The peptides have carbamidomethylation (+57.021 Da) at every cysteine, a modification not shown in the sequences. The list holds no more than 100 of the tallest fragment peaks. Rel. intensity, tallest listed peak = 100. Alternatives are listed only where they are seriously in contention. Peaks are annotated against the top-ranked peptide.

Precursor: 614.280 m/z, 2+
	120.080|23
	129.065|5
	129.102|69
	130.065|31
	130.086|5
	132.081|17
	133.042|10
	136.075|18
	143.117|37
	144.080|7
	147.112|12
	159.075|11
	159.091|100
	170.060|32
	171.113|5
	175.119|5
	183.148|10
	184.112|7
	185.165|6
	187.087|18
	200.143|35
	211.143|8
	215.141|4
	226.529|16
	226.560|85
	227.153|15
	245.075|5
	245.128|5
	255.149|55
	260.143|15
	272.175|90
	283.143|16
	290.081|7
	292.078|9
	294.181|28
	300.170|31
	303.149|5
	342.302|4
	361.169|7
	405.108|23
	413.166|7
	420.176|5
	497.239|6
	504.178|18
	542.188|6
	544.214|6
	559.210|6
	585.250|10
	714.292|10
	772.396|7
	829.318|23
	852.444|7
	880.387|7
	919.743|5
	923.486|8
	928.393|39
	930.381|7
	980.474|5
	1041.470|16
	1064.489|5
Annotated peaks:
294.181,y2
585.250,y4
714.292,y5
829.318,y6
928.393,y7
1041.470,y8
300.170,b2
272.175,a2
405.108,internal DEC
504.178,internal VDEC
120.080,F immonium
133.042,C(cam) immonium
159.091,W immonium
Peptide matches:
- WLVDECMKF, probability 0.99
Modifications: only the fixed ones
Formula: C56H82N12O15S2
Explained intensity: 38%
Cleavages seen: 6 of 8
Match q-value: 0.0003
Protein: Ornithine carbamoyltransferase (argF, A0ABX5QQI8)
Measured neutral mass: 1226.545 Da
Cleavage: one end was not made by the enzyme

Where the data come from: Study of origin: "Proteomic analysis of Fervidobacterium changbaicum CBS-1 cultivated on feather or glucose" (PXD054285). The sample was obtained from Fervidobacterium changbaicum. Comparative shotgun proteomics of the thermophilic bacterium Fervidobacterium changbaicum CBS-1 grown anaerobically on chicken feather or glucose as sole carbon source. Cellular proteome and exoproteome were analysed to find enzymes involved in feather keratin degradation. Conditions of this sample: strain: CBS-1; genome: CP026721. The digest was prepared with trypsin. The mass spectrometer used for acquisition was Orbitrap Exploris 480.